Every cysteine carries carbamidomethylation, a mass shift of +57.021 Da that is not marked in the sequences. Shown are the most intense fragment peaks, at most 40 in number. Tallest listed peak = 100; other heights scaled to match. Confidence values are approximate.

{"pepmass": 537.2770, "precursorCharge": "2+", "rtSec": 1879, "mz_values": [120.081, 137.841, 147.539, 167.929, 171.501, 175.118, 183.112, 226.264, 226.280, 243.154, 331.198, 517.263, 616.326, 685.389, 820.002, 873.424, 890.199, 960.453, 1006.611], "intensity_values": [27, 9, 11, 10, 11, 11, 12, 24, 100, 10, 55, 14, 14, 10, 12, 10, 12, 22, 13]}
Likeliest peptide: LSEQVADPSK
Estimated confidence: firm, 99%
PTMs: none
Chemical formula: C45H76N12O18
Monoisotopic mass: 1072.5401 Da
Error: -0.6 ppm
Explained intensity: 33%
Measured neutral mass: 1072.539 Da
Order taken from the database: E3-Q4, A6-D7, P8-K10
Explained peaks: b2-H2O = 183.112; y3 = 331.198; y5 = 517.263; y6 = 616.326; y8 = 873.424; y9 = 960.453

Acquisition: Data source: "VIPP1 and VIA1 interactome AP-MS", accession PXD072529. Species listed for the study: Synechocystis sp. PCC 6803 and Chlamydomonas reinhardtii. Recorded for this sample: extract: co-immunoprecipitation eluate, in-gel trypsin digest. Cleavage enzyme: trypsin. Peptide fragmentation: HCD.